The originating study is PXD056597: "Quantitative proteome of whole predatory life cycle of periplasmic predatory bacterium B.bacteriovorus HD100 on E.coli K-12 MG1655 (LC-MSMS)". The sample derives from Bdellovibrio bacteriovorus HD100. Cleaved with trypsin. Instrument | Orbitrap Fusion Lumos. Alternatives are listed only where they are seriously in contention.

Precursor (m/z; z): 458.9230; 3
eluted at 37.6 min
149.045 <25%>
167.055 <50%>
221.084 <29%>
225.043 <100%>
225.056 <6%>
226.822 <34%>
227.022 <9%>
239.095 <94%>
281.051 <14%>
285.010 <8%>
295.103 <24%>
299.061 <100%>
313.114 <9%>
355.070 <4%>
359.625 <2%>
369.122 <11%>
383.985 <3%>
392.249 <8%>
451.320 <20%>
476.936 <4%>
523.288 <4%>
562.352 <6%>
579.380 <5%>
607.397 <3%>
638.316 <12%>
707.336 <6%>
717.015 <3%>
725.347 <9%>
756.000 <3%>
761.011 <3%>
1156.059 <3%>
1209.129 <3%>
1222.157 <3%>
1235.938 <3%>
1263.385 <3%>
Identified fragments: 451.320 is y1 +K[TMTpro], 579.380 is y2 +Q, 392.249 is b1 +[TMTpro]-S, 523.288 is b2 +M, 638.316 is b3 +D, 725.347 is b4 +S, 562.352 is y2-NH3, 707.336 is b4-H2O
Sequence: [TMTpro]-SMDSAQK[TMTpro]
P(correct): 0.90
Modified residues: a TMTpro tag on the N-terminus and a TMTpro tag on K7
Molecular formula: C45[13C]14H101N11[15N]4O19S
Monoisotopic mass: 1373.7470 Da
Share of listed intensity explained: 11%
Measured neutral mass: 1373.747 Da